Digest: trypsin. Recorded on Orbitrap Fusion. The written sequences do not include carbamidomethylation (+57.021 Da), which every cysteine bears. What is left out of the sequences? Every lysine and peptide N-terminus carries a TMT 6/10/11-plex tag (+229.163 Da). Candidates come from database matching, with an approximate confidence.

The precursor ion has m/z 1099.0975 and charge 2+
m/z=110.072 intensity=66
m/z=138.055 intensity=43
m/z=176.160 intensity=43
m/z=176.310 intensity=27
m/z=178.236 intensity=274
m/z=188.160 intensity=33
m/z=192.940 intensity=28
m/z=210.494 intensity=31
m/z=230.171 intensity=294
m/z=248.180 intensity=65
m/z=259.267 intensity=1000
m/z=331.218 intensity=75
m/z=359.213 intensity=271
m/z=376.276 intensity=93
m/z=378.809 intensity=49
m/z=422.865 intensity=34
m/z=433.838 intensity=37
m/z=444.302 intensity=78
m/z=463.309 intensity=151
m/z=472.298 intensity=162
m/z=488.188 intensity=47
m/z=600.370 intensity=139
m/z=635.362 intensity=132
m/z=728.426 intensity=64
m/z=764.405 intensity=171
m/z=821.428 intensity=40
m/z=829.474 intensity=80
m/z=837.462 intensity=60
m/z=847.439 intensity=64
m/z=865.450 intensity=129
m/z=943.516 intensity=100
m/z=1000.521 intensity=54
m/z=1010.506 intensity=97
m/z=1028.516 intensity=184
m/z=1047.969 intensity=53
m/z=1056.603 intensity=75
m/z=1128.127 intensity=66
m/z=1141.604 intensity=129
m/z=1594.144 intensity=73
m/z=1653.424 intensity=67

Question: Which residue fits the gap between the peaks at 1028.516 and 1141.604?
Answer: The match is leucine or isoleucine (L/I): gap 113.088, residue mass 113.084.

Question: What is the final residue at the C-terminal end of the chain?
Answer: Lysine (K).

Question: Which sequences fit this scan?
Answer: EIYETYIINTQHSK
ID confidence: secure
Not ruled out: none in contention

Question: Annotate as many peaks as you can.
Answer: 110.072 imm(H), 230.171 intact tag, 331.218 a_1, 359.213 b_1, 376.276 y_1, 444.302 a_2, 463.309 y_2, 472.298 b_2, 600.370 y_3, 635.362 b_3, 728.426 y_4, 764.405 b_4, 829.474 y_5, 837.462 a_5, 847.439 b_5-H2O, 865.450 b_5, 943.516 y_6, 1000.521 a_6, 1010.506 b_6-H2O, 1028.516 b_6, 1056.603 y_7, 1141.604 b_7

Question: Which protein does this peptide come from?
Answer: Uncharacterized protein YurQ (yurQ, O32158), residues 102 to 115.

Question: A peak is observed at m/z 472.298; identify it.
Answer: The identity of the m/z 472.298 peak is b_2: the first 2 residues (EI), charge 1+.

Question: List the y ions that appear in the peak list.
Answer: y1, y2, y3, y4, y5, y6 and y7.